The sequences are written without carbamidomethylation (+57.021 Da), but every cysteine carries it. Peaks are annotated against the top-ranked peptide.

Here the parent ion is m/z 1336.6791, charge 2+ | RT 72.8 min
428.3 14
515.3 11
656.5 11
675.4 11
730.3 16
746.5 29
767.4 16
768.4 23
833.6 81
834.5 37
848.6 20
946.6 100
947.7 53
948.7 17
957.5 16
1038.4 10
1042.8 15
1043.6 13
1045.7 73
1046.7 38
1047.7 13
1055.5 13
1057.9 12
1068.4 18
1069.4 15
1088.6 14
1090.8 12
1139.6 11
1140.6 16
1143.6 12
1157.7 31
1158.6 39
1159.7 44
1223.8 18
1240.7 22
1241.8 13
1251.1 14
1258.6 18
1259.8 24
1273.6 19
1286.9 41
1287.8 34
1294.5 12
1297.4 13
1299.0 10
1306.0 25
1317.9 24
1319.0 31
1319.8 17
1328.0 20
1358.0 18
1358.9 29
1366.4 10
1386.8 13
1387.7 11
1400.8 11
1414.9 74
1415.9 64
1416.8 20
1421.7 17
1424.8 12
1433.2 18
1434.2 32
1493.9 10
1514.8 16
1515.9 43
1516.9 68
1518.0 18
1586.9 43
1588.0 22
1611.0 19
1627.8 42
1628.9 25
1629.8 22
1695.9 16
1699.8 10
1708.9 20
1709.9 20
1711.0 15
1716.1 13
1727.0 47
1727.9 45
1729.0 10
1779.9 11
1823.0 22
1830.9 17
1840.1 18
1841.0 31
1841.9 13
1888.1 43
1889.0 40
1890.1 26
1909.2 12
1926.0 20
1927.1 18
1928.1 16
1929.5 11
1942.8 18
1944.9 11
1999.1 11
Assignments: 428.3 = y4; 515.3 = y5 or a6; 656.5 = b7; 675.4 = y6; 746.5 = y7; 767.4 = b8-18; 833.6 = y8; 834.5 = y8 iso1; 946.6 = y9; 947.7 = y9 iso1; 957.5 = b10; 1045.7 = y10; 1046.7 = y10 iso1; 1139.6 = b12-18; 1157.7 = b12; 1158.6 = y11 or y23(2+); 1240.7 = b13-18; 1241.8 = b13-18 iso1; 1258.6 = b13; 1286.9 = y12; 1287.8 = y12 iso1; 1328.0 = precursor-18(2+); 1358.0 = y13; 1386.8 = b15; 1387.7 = b15 iso1; 1414.9 = y14; 1415.9 = y14 iso1; 1514.8 = b16; 1515.9 = y15; 1586.9 = y16; 1588.0 = y16 iso1; 1611.0 = b17-17; 1627.8 = b17; 1628.9 = b17 iso1; 1708.9 = b18-18; 1716.1 = y17; 1727.0 = b18; 1727.9 = b18 iso1; 1823.0 = b19-17; 1830.9 = y18; 1840.1 = b19; 1888.1 = y19; 1889.0 = y19 iso1; 1909.2 = b20-18; 1999.1 = y20-18
Peptide candidates:
1) AATIEGLEGDEATGAQIVLSACSAPLK, confident, 99%
Precursor error: +2.3 ppm
Share of listed intensity explained: 58%
Organism: Cutibacterium granulosum
Precursor neutral mass: 2671.344 Da
Order not shown by the fragments: A1-L7, C22-S23, A24-K27

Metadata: Sample species: Cutibacterium granulosum DSM 20700. Proteins were cut into peptides with trypsin. The measurements used Orbitrap Fusion Lumos as the mass spectrometer and CID for fragmentation. Expect fragment mass errors of up to 0.5 m/z.